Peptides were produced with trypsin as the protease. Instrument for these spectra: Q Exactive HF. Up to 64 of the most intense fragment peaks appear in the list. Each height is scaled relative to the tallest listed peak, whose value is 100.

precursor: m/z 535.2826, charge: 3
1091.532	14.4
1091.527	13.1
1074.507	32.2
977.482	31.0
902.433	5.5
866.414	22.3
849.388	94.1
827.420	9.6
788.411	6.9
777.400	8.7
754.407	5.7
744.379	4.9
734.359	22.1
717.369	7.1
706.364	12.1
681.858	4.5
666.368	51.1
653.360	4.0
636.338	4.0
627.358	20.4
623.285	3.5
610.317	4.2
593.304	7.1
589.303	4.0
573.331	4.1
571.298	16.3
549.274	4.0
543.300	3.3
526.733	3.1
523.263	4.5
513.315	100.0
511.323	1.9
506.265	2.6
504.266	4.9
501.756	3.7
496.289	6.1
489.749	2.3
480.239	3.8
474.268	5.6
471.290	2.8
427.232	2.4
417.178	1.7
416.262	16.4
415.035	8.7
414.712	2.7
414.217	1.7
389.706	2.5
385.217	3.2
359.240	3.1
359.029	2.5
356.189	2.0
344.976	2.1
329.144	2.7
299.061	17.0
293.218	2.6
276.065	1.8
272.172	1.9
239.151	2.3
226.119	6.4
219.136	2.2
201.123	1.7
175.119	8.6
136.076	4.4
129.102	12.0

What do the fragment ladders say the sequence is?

The precursor has m/z 535.2826 and charge 3+, which gives a neutral mass of 1602.826 Da.

We read the y series from the C-terminus, starting from water plus a proton (19.018):
y1 175.119: +156.101 = R
y3 359.240: +184.121 = perhaps A + L/I (order unknown)
y4 416.262: +57.022 = G
y5 513.315: +97.053 = P
y6 627.358: +114.043 = N
Mass difference, last y ion to MH+: 976.48 = an unresolved gap

Beginning at a proton (1.007), read the b ions from the N-terminus:
b(n) 385.217: +384.210 = an unresolved gap
b(n) 571.298: +186.081 = W
b(n) 734.359: +163.061 = Y
b(n) 849.388: +115.029 = D
b(n) 977.482: +128.094 = K
b(n) 1091.527: +114.045 = N

Result: <384.210>WYDKNPG<184.121>R, incomplete where a mass is shown.

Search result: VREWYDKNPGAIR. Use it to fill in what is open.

The gap of 384.210 is VRE, calculated 384.212.
The gap of 184.121 is AI, calculated 184.121.
The peptide's calculated mass is 1602.827 Da.

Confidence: 99%
Fragment assignments:
| m/z | ion |
|---|---|
| 175.119 | y(1) |
| 359.240 | y(3) |
| 416.262 | y(4) |
| 513.315 | y(5) |
| 627.358 | y(6) |
| 610.317 | y(10) 2+ |
| 385.217 | b(3) |
| 571.298 | b(4) |
| 734.359 | b(5) |
| 849.388 | b(6) |
| 977.482 | b(7) |
| 1091.527 | b(8) |
| 496.289 | y(5)-NH3 |
| 427.232 | y(8)-NH3 2+ |
| 744.379 | y(12)-NH3 2+ |
| 239.151 | b(2)-NH3 |
| 480.239 | b(7)-H2O 2+ |
| 1074.507 | b(8)-NH3 |
| 706.364 | b(12)-H2O 2+ |
| 543.300 | a(4) |
| 226.119 | internal-PGA |
| 136.076 | imm Y |